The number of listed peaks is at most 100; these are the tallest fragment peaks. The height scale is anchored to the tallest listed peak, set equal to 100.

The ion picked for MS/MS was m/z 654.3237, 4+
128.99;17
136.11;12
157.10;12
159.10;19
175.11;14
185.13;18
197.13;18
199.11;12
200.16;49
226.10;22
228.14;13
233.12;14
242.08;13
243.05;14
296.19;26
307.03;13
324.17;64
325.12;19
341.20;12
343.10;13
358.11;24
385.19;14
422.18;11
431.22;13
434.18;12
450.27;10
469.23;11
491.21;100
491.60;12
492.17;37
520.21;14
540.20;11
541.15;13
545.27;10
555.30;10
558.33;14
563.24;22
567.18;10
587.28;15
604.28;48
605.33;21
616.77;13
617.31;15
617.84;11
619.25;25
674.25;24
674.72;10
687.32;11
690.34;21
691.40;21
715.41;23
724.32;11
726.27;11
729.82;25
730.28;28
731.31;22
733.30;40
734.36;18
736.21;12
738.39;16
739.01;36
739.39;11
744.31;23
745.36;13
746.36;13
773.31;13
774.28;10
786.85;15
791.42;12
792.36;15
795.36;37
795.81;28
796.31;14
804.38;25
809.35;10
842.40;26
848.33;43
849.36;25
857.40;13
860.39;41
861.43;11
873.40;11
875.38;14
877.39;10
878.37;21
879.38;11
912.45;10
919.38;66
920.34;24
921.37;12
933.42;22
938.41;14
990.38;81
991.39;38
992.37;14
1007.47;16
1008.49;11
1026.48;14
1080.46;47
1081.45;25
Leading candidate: WHPVVATSFIEDNKAADEIGC(+57.02)VR
Certainty: 99%
Other contenders: -
PTMs: carbamidomethylation on C21; Monoisotopic mass: 2613.2646 Da; Mass error: +0.4 ppm; Protein's organism: Trichodesmium erythraeum
Peaks accounted for: y4 491.21, y9 990.38, y8 919.38, b2 324.17, y5 604.28, y7 848.33, y6 733.30, y9 13C 991.39, y14 2+ 795.36, y13 2+ 739.01, b5 619.25, y7 13C 849.36, y12 2+ 674.25, y8 13C 920.34, y5 13C 605.33, b8 878.37, b6 690.34, y6 13C 734.36, b9-H2O 1007.47, y5-NH3 587.28, y1 175.11, b4 520.21, y11 2+ 616.77, y1-H2O 157.10, y3 434.18, b7 791.42, b9-H2O 13C 1008.49, b8 13C 879.38, y16 2+ 912.45

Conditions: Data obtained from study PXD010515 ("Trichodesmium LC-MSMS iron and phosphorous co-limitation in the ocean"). Organism: Trichodesmium erythraeum IMS101. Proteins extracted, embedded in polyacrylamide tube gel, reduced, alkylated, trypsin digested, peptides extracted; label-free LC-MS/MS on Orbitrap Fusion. Sample conditions: strain: IMS101. Peptides were generated by digestion with trypsin. MS used: Orbitrap Fusion. Fragment m/z values are accurate only to about 0.5.